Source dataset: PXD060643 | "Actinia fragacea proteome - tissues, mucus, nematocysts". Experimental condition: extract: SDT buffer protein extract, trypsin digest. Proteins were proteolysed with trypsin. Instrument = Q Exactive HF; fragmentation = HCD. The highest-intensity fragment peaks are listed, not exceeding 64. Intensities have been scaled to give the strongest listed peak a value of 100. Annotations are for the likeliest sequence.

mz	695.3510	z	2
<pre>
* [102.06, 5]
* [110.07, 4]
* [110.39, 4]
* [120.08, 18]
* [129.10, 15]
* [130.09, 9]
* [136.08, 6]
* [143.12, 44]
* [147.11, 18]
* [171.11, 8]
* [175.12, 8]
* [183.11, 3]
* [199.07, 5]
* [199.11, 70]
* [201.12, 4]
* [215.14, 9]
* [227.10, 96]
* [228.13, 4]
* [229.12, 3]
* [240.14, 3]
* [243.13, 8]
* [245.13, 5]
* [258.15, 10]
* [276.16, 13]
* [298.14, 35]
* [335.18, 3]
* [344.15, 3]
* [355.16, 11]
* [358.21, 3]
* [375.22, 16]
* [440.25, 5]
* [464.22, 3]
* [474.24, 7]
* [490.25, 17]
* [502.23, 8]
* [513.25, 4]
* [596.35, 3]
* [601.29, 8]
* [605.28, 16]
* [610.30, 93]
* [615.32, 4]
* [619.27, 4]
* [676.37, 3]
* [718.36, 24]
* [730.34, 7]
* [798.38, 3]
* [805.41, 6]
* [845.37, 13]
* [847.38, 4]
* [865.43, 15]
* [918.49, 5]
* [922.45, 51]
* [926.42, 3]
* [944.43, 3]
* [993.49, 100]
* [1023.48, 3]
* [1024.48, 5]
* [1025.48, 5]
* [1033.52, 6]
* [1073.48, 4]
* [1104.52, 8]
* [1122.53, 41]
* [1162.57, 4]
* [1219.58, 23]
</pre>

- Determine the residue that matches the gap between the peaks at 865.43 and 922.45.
  The gap comes to 57.02. The residue that fits is glycine (G), residue mass 57.02.

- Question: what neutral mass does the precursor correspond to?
  Neutral mass: 1388.687 Da; formula: (m/z − 1.00728) × 2.

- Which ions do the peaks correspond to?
  147.11 y1 +K, 276.16 y2 +E, 375.22 y3 +V, 490.25 y4 +D, 605.28 y5 +D, 718.36 y6 +L, 865.43 y7 +F, 922.45 y8 +G, 993.49 y9 +A, 1122.53 y10 +E, 1219.58 y11 +P, 610.30 y11++, 171.11 b2 +GI, 129.10 y1-H2O, 130.09 y1-NH3, 258.15 y2-H2O, 1104.52 y10-H2O, 601.29 y11-H2O++, 143.12 a2, 199.11 internal PE-CO, 201.12 internal LD-CO, 227.10 internal PE, 229.12 internal LD, 298.14 internal PEA, 344.15 internal LDD, 355.16 internal PEAG, 502.23 internal PEAGF, 615.32 internal PEAGFL, 102.06 Imm-E, 120.08 Imm-F

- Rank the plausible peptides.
  GIPEAGFLDDVEK
Probability correct: 99%

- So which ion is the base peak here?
  At m/z 993.49 the ion is y9, which denotes the last 9 residues (AGFLDDVEK), charge 1+.

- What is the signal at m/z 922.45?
  Ion y8 is the peak at m/z 922.45: the last 8 residues (GFLDDVEK), charge 1+.

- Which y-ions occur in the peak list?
  y1, y2, y3, y4, y5, y6, y7, y8, y9, y10 and y11.